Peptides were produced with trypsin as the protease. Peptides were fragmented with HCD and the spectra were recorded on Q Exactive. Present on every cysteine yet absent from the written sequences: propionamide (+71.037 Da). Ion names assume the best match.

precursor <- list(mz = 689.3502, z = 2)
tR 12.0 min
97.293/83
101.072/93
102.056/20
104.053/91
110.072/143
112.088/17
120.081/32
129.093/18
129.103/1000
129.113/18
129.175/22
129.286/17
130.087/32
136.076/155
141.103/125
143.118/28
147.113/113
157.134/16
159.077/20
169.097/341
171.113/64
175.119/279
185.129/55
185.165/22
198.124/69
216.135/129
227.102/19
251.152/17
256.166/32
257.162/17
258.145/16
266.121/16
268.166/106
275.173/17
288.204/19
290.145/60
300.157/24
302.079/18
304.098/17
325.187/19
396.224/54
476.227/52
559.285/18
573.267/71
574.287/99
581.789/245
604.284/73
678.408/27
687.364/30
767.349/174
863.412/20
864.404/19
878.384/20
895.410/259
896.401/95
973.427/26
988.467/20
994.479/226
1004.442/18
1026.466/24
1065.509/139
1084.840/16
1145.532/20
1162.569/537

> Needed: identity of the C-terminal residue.
Arginine, written R.

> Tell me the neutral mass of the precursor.
1376.686 Da, calculated as (m/z − 1.00728) × 2.

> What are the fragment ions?
175.12 = y1 +R; 290.15 = y2 +D; 476.23 = y3 +W; 604.28 = y4 +Q; 767.35 = y5 +Y; 895.41 = y6 +Q; 994.48 = y7 +V; 1065.51 = y8 +A; 1162.57 = y9 +P; 581.79 = y9++; 216.14 = b2 +SK; 878.38 = y6-NH3; 1145.53 = y9-NH3; 198.12 = b2-H2O; 141.10 = PA-CO internal; 143.12 = AV-CO internal; 169.10 = PA internal; 171.11 = AV internal; 268.17 = PAV internal; 396.22 = PAVQ internal; 559.29 = PAVQY internal; 101.07 = immonium Q; 112.09 = immonium R-NH3; 129.11 = immonium R; 136.08 = immonium Y

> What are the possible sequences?
SKPAVQYQWDR
ID confidence: 99%